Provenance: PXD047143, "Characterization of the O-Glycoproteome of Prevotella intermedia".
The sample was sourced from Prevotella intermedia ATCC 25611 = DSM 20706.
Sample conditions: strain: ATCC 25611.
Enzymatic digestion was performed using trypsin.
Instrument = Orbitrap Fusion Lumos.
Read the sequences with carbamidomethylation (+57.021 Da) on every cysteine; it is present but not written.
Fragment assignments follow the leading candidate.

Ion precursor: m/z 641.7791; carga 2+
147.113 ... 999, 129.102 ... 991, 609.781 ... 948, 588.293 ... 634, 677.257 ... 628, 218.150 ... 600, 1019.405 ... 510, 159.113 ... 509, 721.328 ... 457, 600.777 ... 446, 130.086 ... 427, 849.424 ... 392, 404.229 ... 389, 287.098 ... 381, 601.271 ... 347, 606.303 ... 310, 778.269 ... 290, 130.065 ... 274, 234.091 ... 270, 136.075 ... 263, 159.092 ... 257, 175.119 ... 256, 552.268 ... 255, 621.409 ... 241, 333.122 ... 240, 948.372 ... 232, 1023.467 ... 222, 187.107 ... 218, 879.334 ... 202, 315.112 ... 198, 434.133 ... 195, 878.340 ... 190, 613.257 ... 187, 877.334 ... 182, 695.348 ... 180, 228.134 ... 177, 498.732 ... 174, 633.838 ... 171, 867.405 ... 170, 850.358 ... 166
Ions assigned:
129.102 → y1-18
130.086 → y1-17
147.113 → y1
159.092 → immonium W
218.150 → y2
287.098 → b3
404.229 → y3
434.133 → b4
498.732 → y7^2
588.293 → y4-18
606.303 → y4
609.781 → parent-64^2
613.257 → b6-64
677.257 → b6
721.328 → y5
849.424 → y6
879.334 → b7
Sequence: DGNM(+15.99)KDW(+15.99)WAK
Chance of being right: 0.90
Alternative assignments: none
Modifications: oxidation on M4 and oxidation on W7 | Elemental formula: C56H79N15O18S | Calculated mass: 1281.5448 Da | Precursor mass error: -0.9 ppm | Bond coverage: 7 of 9 | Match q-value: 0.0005 | Neutral mass: 1281.544 Da